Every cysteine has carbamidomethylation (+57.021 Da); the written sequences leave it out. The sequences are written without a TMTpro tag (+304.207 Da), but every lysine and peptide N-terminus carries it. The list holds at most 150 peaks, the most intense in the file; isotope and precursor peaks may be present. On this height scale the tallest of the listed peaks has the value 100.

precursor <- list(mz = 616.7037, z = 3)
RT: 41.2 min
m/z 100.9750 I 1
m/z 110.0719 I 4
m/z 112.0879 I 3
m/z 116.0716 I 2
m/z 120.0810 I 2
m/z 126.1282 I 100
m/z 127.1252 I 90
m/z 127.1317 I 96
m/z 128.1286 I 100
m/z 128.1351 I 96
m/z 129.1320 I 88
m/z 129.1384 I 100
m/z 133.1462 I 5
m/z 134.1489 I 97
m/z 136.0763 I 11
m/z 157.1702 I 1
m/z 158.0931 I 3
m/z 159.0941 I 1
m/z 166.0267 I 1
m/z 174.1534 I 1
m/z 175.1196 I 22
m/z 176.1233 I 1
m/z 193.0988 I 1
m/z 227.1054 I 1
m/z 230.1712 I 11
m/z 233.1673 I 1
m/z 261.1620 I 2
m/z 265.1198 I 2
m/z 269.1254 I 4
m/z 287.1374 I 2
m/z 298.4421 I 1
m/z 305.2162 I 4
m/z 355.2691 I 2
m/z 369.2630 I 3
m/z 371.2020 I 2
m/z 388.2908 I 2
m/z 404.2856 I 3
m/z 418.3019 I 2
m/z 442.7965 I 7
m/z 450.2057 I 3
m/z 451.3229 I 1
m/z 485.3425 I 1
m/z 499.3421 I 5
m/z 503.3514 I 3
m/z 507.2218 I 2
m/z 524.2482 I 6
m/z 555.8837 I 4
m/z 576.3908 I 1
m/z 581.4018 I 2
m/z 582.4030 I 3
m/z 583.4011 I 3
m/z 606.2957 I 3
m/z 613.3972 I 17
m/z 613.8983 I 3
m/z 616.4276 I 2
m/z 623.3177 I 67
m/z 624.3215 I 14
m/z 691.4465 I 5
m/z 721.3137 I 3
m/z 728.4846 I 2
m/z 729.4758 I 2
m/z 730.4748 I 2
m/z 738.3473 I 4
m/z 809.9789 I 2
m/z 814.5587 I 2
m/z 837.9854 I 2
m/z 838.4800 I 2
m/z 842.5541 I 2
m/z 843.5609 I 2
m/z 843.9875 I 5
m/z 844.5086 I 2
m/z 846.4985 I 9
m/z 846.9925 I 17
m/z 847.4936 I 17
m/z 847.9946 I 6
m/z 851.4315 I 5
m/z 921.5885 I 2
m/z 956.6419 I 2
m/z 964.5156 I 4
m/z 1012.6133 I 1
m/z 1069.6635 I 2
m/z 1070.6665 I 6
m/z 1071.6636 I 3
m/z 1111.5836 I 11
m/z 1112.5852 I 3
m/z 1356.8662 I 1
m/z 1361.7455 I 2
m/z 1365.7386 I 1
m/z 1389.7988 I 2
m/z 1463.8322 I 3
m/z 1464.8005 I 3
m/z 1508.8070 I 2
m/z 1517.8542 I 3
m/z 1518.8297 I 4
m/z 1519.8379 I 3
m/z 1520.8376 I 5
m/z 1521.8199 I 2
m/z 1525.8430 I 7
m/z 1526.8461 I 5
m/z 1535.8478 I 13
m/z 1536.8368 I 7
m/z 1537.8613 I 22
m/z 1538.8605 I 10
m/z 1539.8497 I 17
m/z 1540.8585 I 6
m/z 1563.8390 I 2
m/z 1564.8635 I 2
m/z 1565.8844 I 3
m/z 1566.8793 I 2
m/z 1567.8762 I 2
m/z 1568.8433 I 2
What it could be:
1) KFIIDVGYER: firm, 99%
Molecular formula: C74[13C]14H140N16[15N]4O22; Precursor error: +4.9 ppm; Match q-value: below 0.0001; Protein match: Actin-related protein 3B (Actr3b, Q641P0); Residues: 266-275; Protein's organism: Mus musculus; Observed mass: 1847.089 Da
Fragment annotation: 112.09 (imm R-NH3); 120.08 (imm F); 126.13 (reporter ion); 127.13 (reporter ion); 127.13 (reporter ion); 128.13 (reporter ion); 128.14 (reporter ion); 129.13 (reporter ion); 129.14 (reporter ion); 133.15 (reporter ion); 134.15 (reporter ion); 136.08 (imm Y); 158.09 (y(1)-NH3); 175.12 (y(1)); 176.12 (y(1) isotope); 233.17 (FI-CO internal); 261.16 (FI internal); 287.14 (y(2)-NH3); 305.22 (cleaved tag); 369.26 (b(1) 2+); 371.20 (y(9) 3+); 442.80 (b(2) 2+); 450.21 (y(3)-NH3); 499.34 (b(3) 2+); 507.22 (y(4)-NH3); 524.25 (y(4)); 555.88 (b(4) 2+); 606.30 (y(5)-NH3); 613.40 (b(5) 2+); 613.90 (b(5) 2+ isotope); 623.32 (y(5)); 624.32 (y(5) isotope); 691.45 (b(7) 2+); 721.31 (y(6)-NH3); 738.35 (y(6)); 851.43 (y(7)); 964.52 (y(8)); 1111.58 (y(9)); 1112.59 (y(9) isotope)

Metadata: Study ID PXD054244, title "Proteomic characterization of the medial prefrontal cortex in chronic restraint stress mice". Species of origin: Mus musculus. Protease used: trypsin. Tandem mass spectra were obtained on Orbitrap Fusion Lumos.